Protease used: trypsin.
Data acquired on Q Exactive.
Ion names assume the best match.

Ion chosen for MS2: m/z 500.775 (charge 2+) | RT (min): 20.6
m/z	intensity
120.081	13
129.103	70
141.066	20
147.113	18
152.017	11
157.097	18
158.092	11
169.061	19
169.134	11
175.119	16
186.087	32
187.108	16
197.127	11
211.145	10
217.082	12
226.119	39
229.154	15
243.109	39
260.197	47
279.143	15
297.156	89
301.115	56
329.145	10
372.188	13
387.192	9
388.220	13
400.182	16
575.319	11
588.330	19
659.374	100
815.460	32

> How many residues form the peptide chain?
10 residues long.

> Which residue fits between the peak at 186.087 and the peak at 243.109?
The match is glycine (G): gap 57.022, residue mass 57.021.

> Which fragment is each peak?
y1 +K 147.113 | y2 +L 260.197 | y5 +NDV 588.330 | y6 +A 659.374 | y8 +GV 815.460 | b2 +AN 186.087 | b3 +G 243.109 | y1-18 129.103 | b2-17 169.061 | a2 158.092 | int(AND) 301.115 | int(NDV) 329.145 | int(VAND) 400.182

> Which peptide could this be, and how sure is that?
ANGVANDVLK (prob. 0.99)

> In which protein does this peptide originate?
Uncharacterized protein (AFUA_4G09310, Q4WPH8, Aspergillus fumigatus), residues 187 to 196.